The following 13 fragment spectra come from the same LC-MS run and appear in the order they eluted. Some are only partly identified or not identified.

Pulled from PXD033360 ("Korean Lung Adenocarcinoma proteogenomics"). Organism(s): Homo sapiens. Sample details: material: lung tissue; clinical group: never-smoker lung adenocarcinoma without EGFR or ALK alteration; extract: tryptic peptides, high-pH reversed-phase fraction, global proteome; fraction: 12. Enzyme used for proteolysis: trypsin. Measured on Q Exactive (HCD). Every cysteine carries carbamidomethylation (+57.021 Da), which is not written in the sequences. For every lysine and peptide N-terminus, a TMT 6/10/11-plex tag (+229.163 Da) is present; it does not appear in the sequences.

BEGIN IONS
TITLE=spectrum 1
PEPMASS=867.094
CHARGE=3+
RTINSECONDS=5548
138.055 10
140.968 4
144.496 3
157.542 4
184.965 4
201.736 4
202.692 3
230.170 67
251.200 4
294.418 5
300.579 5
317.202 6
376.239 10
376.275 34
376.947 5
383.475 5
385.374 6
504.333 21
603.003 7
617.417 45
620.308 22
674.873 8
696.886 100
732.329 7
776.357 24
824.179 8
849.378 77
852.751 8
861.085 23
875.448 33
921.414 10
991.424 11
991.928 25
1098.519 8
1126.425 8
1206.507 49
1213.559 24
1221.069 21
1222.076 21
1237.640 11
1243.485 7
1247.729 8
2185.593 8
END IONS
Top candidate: SSSEGGDAGNDTRNTTSDLQK isolated at M+1 - 90%
Interpreted peaks:
696.886: y10++
849.378: b7
230.170: intact tag
1206.507: b11
617.417: y3
376.275: y1
875.448: y14++
991.928: b18++ iso1
861.085: prec-NH3+++
620.308: b4
504.333: y2
991.424: b18++
376.239: a2
732.329: b13++
317.202: b1

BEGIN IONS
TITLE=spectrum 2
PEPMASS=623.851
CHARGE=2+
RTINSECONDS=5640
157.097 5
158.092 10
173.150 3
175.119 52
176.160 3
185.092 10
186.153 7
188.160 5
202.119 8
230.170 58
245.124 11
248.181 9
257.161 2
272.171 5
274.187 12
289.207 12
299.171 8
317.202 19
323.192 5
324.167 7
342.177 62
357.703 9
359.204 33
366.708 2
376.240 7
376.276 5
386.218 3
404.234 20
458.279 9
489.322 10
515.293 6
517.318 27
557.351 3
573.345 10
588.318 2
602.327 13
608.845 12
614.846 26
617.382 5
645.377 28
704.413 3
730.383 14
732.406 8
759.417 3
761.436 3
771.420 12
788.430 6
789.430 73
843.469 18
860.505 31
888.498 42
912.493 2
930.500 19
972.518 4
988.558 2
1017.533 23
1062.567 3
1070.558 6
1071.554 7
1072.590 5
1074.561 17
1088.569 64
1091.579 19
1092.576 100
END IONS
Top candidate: SSLQSGVPSR - 99%
Interpreted peaks:
789.430: b6
342.177: y3-NH3
230.170: intact tag
175.119: y1
888.498: b7
359.204: y3
860.505: a7
645.377: b4
517.318: b3
614.846: prec-H2O++
404.234: b2
317.202: b1
930.500: y9
843.469: y8
730.383: y7
602.327: y6
771.420: b6-H2O
289.207: a1
245.124: y2-NH3
489.322: a3
185.092: internal-PS
158.092: y1-NH3
732.406: b5
376.240: a2
515.293: y5
157.097: internal-GV
1072.590: b9
617.382: a4
704.413: a5
761.436: a6
912.493: y9-H2O

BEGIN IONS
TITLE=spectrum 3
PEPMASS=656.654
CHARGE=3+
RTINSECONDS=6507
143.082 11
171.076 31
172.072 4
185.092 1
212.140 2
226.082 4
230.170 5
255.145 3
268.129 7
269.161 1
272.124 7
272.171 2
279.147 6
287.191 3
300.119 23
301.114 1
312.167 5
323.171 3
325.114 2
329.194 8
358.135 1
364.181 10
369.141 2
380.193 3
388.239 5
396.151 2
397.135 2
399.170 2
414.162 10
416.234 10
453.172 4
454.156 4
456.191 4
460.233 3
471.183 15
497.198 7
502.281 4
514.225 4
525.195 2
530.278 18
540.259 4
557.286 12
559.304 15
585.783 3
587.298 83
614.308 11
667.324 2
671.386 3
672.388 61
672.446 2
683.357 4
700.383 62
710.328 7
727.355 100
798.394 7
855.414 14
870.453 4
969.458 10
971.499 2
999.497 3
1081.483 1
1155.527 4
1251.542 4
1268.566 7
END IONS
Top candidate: GENGLP(+15.99)GENGAP(+15.99)GPMGPR - 90%
Interpreted peaks:
727.355: y7
587.298: b4
700.383: b5
672.388: a5
171.076: internal-P(+15.99)G
300.119: internal-P(+15.99)GE
530.278: b3
471.183: internal-P(+15.99)GENG
559.304: a4
855.414: y9
557.286: y5
143.082: internal-P(+15.99)G-CO
614.308: y6
414.162: internal-P(+15.99)GEN
969.458: y10
416.234: b2
364.181: y7++
329.194: y3
1268.566: y13
268.129: internal-P(+15.99)GP
710.328: y7-NH3
798.394: y8
279.147: y5++
312.167: y3-NH3
388.239: a2
230.170: intact tag
1155.527: y12
870.453: b7
456.191: internal-P(+15.99)GPMG
683.357: b5-NH3
540.259: y5-NH3
1251.542: y13-NH3
172.072: internal-NG
502.281: a3
255.145: y2-NH3
460.233: y4
287.191: b1
999.497: b8
272.171: y2
399.170: internal-P(+15.99)GPM
971.499: a8
301.114: internal-ENG
185.092: internal-AP(+15.99)
1081.483: y11-NH3
358.135: internal-GENG

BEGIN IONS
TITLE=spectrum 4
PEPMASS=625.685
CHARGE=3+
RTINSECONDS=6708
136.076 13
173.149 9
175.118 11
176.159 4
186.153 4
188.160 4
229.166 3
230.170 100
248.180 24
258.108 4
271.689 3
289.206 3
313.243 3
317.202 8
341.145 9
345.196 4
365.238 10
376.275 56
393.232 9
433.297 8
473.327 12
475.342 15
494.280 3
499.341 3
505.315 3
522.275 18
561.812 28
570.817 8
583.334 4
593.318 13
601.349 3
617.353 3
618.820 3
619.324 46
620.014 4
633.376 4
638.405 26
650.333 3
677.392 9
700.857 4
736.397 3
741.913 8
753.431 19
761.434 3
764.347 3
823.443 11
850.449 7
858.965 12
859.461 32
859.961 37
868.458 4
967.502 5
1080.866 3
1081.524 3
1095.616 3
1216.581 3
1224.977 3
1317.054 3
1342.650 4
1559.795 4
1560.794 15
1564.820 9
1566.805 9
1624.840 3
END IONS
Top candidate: YEAGKDDYVK - 99%
Interpreted peaks:
230.170: intact tag
376.275: y1
619.324: b7++
561.812: b6++
638.405: y3
753.431: y4
522.275: b2
475.342: y2
136.076: immonium Y
593.318: b3
365.238: a1
393.232: b1
677.392: y8++
741.913: y9++
850.449: y5-H2O
700.857: b8++
620.014: prec-NH3+++
258.108: internal-EAG
868.458: y5
494.280: a2
650.333: b4
601.349: internal-AGKD

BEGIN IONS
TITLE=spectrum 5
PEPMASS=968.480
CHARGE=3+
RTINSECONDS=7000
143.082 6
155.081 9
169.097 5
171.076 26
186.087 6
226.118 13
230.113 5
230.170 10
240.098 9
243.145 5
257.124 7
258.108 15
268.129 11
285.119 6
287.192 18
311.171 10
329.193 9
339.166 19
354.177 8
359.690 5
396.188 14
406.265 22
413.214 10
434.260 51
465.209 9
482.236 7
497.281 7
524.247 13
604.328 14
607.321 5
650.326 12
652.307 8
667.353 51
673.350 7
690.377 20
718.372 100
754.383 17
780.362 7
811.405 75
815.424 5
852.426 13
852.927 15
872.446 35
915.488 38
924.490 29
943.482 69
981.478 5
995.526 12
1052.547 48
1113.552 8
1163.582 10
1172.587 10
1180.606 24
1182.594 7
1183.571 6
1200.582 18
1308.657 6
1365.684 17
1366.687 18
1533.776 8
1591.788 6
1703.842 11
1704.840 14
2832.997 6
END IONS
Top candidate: GFP(+15.99)GNPGAP(+15.99)GSP(+15.99)GPAGQQGAIGSP(+15.99)GPAGPR - 70%
Interpreted peaks:
718.372: b5
811.405: y9
943.482: b8
434.260: b2
667.353: y7
1052.547: y12
915.488: a8
872.446: b7
924.490: y10
171.076: internal-P(+15.99)G
1180.606: y13
406.265: a2
690.377: a5
339.166: internal-PGAP(+15.99)
1366.687: y15 iso1
287.192: b1
1200.582: b11
1365.684: y15
754.383: y8
852.927: y19++ iso1
258.108: internal-P(+15.99)GS
604.328: b4
1704.840: y19 iso1
396.188: internal-PGAP(+15.99)G
226.118: internal-PGA
524.247: internal-P(+15.99)GPAGQ
852.426: y19++
650.326: y7-NH3
995.526: y11
268.129: internal-P(+15.99)GP
1703.842: y19
1172.587: a11
1163.582: y13-NH3
230.170: intact tag
240.098: internal-P(+15.99)GS-H2O
329.193: y3
155.081: internal-PG
1533.776: y17
354.177: internal-PAGQ
1113.552: b10
482.236: internal-PAGQQ
497.281: y5
257.124: internal-QQ
1308.657: y14
285.119: internal-P(+15.99)GN
143.082: internal-P(+15.99)G-CO
186.087: internal-GQ
815.424: b6
169.097: internal-PA

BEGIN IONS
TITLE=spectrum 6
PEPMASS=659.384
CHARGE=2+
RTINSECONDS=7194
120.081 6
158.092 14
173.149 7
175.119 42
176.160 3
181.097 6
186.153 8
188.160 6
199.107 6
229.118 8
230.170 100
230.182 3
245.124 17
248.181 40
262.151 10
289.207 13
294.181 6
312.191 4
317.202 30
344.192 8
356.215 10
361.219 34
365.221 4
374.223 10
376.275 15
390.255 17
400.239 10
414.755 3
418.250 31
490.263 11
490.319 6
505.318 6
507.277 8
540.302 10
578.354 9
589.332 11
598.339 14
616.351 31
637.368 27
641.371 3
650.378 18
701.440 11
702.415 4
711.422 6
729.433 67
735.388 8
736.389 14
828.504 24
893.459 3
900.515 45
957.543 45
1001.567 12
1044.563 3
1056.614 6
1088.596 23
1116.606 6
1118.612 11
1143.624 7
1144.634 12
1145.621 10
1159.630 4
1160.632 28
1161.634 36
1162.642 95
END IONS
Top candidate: STPTLVEVSR - 99%
Interpreted peaks:
230.170: intact tag
729.433: b5
900.515: y8
957.543: b7
175.119: y1
361.219: y3
616.351: b4
418.250: b2
317.202: b1
828.504: b6
650.378: prec-H2O++
245.124: y2-NH3
390.255: a2
598.339: b4-H2O
158.092: y1-NH3
289.207: a1
1001.567: y9
701.440: a5
589.332: y5
490.263: y4
400.239: b2-H2O
262.151: y2
540.302: internal-PTLVE
229.118: internal-VE
344.192: y3-NH3
711.422: b5-H2O
294.181: internal-PTL-H2O
1056.614: b8
199.107: internal-TP
181.097: internal-TP-H2O
312.191: internal-PTL
702.415: y6

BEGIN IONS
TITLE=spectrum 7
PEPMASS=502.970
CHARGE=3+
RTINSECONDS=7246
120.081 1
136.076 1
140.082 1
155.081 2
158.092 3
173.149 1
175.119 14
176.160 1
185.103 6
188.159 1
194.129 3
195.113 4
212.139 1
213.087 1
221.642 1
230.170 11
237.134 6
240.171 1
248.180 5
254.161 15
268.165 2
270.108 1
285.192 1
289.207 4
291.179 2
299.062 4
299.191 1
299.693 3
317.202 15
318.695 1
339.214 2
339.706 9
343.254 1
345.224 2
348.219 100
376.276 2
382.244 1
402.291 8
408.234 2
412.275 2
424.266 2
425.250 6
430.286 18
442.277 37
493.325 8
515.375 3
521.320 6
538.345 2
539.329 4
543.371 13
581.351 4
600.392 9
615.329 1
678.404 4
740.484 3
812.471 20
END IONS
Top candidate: SLLGPDPRPGLR - 99%
Interpreted peaks:
348.219: y6++
442.277: y4
812.471: b6
430.286: b2
254.161: internal-PR
317.202: b1
175.119: y1
543.371: b3
230.170: intact tag
600.392: b4
339.706: y6-NH3++
402.291: a2
425.250: y4-NH3
521.320: internal-PRPGL
289.207: a1
678.404: y6-NH3
581.351: y5-NH3
515.375: a3
299.693: y5++
158.092: y1-NH3
408.234: internal-PRPG
412.275: b2-H2O
291.179: y5-NH3++
345.224: y3
268.165: internal-LGP
155.081: internal-GP
424.266: y4-H2O
270.108: internal-GPD
213.087: internal-PD
221.642: y4++

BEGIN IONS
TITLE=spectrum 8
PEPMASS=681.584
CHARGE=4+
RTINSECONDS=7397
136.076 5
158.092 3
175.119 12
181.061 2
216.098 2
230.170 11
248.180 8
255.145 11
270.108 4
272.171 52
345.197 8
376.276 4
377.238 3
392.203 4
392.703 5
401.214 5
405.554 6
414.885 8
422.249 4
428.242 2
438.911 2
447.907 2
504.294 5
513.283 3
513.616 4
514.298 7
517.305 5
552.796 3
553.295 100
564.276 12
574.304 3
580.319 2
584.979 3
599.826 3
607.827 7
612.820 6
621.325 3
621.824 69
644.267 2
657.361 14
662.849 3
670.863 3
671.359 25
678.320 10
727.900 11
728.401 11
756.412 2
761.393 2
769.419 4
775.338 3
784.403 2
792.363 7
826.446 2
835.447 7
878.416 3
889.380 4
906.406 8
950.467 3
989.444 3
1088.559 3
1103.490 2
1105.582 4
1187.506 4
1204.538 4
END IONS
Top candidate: DQTIRFDHVITNM(+15.99)NNNYEPR isolated at M+1 - 98%
Interpreted peaks:
553.295: b7++
621.824: b8++
272.171: y2
671.359: b9++
175.119: y1
564.276: y4
728.401: b10++ iso1
727.900: b10++
255.145: y2-NH3
230.170: intact tag
678.320: y5
414.885: b8+++
906.406: y7
345.197: b1
792.363: y6
835.447: b12++
612.820: b8-H2O++
401.214: y3
136.076: immonium Y
889.380: y7-NH3
1105.582: b7
1204.538: y10-CH4SO
769.419: b11-H2O++
422.249: b5++
158.092: y1-NH3
662.849: b9-NH3++
1088.559: b7-NH3
989.444: y8-CH4SO
574.304: b3
775.338: y6-NH3
447.907: b9+++
1103.490: y9-CH4SO
216.098: internal-TN

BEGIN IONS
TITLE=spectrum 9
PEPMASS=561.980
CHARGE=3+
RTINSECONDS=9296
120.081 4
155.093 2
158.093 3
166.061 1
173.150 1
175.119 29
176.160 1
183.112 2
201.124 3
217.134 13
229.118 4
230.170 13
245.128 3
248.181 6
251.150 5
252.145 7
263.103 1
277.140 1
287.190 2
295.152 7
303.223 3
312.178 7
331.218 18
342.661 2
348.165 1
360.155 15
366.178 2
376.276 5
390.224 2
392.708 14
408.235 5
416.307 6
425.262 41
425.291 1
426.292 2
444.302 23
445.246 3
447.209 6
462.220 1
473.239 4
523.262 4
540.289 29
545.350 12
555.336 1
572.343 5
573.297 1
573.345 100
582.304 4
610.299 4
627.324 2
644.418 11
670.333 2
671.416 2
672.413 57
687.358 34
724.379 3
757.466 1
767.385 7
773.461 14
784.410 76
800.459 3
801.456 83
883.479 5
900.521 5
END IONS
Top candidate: TIEVEVPFDLHR - 99%
Interpreted peaks:
573.345: b3
801.456: b5
784.410: y6
672.413: b4
425.262: y3
687.358: y5
540.289: y4
175.119: y1
444.302: b2
331.218: b1
360.155: internal-PFD
392.708: y6++
773.461: a5
230.170: intact tag
217.134: internal-PF-CO
545.350: a3
644.418: a4
295.152: y2-NH3
767.385: y6-NH3
312.178: y2
416.307: a2
251.150: internal-LH
883.479: y7
900.521: b6
408.235: y3-NH3
120.081: immonium F
473.239: internal-EVPF
229.118: internal-EV
610.299: internal-PFDLH
523.262: y4-NH3
158.093: y1-NH3
201.124: internal-EV-CO
303.223: a1
245.128: internal-PF
426.292: b2-H2O
670.333: y5-NH3
366.178: internal-DLH
263.103: internal-FD
555.336: b3-H2O

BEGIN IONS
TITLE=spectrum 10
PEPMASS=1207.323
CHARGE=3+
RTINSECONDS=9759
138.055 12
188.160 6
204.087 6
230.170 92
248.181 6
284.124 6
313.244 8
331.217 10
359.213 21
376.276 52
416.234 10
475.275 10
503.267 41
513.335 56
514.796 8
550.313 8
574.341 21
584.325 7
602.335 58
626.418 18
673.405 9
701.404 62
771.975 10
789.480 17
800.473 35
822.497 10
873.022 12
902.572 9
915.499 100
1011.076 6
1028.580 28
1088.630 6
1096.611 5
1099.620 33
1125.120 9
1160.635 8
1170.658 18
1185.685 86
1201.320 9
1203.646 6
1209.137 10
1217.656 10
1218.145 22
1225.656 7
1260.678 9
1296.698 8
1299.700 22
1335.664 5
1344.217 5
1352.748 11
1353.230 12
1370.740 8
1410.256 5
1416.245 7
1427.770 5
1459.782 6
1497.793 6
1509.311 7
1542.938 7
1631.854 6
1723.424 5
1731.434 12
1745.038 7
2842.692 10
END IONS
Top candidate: EGSVVVDLAAEAGGNFETTKPGELYIHK isolated at M+1 - 99%
Interpreted peaks:
915.499: b7
230.170: intact tag
1185.685: y8
701.404: b5
602.335: b4
513.335: y2
376.276: y1
503.267: b3
800.473: b6
1099.620: b9
1028.580: b8
1299.700: b11
359.213: b1
574.341: a4
626.418: y3
1170.658: b10
789.480: y4
873.022: y11++
1352.748: y21++
416.234: b2
822.497: y10++
1217.656: b20++
1209.137: b20-NH3++
771.975: y9++
331.217: a1
475.275: a3
902.572: y5
673.405: a5
1260.678: y19++
1125.120: y16++
1201.320: prec-NH3+++
1370.740: b12
1160.635: y17++
1542.938: y9
1745.038: y11
1509.311: y24++
584.325: b4-H2O
1459.782: y23++
1011.076: y13++
1088.630: y7
284.124: internal-PGE
1410.256: y22++
1427.770: b13
1344.217: y21-NH3++
1096.611: y15++

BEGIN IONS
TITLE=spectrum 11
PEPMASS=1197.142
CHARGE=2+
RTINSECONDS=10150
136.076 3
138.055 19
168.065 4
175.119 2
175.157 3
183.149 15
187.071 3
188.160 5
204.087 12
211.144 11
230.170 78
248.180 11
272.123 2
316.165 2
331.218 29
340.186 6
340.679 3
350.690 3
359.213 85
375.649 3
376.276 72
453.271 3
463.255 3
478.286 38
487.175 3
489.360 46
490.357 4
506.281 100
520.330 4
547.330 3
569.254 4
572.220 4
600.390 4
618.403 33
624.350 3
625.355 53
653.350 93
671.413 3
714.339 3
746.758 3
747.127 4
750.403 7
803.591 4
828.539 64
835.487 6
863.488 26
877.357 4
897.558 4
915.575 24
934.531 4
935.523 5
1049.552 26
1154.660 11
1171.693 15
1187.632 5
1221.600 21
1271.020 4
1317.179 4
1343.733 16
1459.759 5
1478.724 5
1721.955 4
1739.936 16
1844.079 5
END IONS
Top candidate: EFFPIADGDQQSPIEIK isolated at M+1 - 99%
Interpreted peaks:
506.281: b2
653.350: b3
359.213: b1
230.170: intact tag
376.276: y1
828.539: y5
625.355: a3
489.360: y2
478.286: a2
618.403: y3
331.218: a1
863.488: b5
1049.552: b7
915.575: y6
1221.600: b9
1343.733: y10
1739.936: y14
1171.693: y8
183.149: internal-PI-CO
211.144: internal-PI
1154.660: y8-NH3
750.403: b4
835.487: a5
340.186: internal-PIE
1187.632: prec-H2O++
934.531: b6
569.254: internal-PIADGD
600.390: y3-H2O
897.558: y6-H2O
453.271: internal-PIEI
187.071: internal-AD

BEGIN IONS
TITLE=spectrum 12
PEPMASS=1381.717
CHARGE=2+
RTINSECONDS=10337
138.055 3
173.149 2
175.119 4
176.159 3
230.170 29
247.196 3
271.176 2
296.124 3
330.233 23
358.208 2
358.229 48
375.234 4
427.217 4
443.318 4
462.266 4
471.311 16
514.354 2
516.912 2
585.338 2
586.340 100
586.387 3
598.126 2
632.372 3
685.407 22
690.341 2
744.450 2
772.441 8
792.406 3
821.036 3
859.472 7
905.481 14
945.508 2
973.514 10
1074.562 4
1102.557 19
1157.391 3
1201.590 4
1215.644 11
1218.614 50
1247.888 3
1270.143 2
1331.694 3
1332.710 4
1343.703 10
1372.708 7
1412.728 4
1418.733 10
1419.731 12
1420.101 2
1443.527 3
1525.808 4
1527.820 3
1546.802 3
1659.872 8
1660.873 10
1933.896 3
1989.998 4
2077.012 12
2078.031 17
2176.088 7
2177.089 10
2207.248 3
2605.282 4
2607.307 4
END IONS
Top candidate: QLDVSSNELQSLPSELCGLSSLR isolated at M+1 - 99%
Interpreted peaks:
586.340: b3
1218.614: y11
358.229: b1
230.170: intact tag
330.233: a1
685.407: b4
1102.557: b8
2078.031: y19 iso1
471.311: b2
905.481: y8
1419.731: y13 iso1
2077.012: y19
1215.644: b9
1343.703: b10
2177.089: y20 iso1
1418.733: y13
973.514: b7
1660.873: y15 iso1
772.441: b5
1659.872: y15
1372.708: prec-NH3++
859.472: b6
2176.088: y20
1412.728: b11-H2O
443.318: a2
1989.998: y18
175.119: y1
1074.562: a8
427.217: internal-LPSE
462.266: y4
1525.808: b12-H2O
375.234: y3
1201.590: y11-NH3
792.406: y7
632.372: y6
1331.694: y12
358.208: y3-NH3
744.450: a5
271.176: y2-NH3

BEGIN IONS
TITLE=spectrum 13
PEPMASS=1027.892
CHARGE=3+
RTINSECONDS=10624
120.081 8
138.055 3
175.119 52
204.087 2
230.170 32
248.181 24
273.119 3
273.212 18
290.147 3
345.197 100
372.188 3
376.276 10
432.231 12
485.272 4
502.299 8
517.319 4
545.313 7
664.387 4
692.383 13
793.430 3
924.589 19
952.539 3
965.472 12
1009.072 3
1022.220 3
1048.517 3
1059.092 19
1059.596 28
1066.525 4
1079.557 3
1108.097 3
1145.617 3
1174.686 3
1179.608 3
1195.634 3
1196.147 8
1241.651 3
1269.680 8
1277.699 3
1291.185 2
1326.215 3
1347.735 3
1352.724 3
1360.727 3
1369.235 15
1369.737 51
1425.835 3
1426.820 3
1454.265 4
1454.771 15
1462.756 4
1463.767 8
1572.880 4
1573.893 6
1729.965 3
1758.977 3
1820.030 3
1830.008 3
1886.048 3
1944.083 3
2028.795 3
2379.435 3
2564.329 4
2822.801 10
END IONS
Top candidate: N(+0.98)SLFTGDTLGAGQFSFQRPLLVLVDR - 90%
Interpreted peaks:
345.197: b1
175.119: y1
230.170: intact tag
1059.596: y19++ iso1
1059.092: y19++
924.589: y8
1369.235: y25++
692.383: b4
432.231: b2
965.472: b7
120.081: immonium F
502.299: y4
545.313: b3
1573.893: y13-NH3 iso1
1066.525: b8
1572.880: y13-NH3
517.319: a3
664.387: a4
1454.265: b25++
485.272: y4-NH3
1195.634: y22++
290.147: y2
273.119: y2-NH3
793.430: b5
1022.220: prec-NH3+++
1179.608: b9
1886.048: y17-NH3
1425.835: y12-NH3
1360.727: y25-NH3++
1048.517: b8-H2O
372.188: y3-NH3
1108.097: y20-NH3++